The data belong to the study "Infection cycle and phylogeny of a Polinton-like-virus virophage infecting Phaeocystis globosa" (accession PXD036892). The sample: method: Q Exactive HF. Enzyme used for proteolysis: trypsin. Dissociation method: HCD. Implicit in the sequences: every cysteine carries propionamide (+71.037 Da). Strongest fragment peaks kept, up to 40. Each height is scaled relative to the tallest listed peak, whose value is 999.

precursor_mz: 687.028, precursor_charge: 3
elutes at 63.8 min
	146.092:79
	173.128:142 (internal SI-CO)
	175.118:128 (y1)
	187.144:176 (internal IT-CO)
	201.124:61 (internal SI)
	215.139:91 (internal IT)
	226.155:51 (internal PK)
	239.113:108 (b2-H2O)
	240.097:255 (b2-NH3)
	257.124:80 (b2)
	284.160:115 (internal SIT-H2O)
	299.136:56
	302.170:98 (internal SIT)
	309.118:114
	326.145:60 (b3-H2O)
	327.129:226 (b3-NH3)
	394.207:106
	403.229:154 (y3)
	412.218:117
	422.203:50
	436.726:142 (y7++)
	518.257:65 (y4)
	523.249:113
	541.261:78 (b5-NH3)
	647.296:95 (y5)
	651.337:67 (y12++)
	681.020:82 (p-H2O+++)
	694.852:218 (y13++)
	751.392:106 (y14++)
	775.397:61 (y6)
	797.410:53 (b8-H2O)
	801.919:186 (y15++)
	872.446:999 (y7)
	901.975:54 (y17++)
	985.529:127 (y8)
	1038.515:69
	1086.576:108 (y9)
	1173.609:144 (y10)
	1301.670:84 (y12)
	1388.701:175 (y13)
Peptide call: QQSITISGASTLPKEDVER
P(correct): 0.99
Modifications: none
Calculated monoisotopic mass: 2058.0593 Da
Bond coverage: 14 of 18
Precursor neutral mass: 2058.062 Da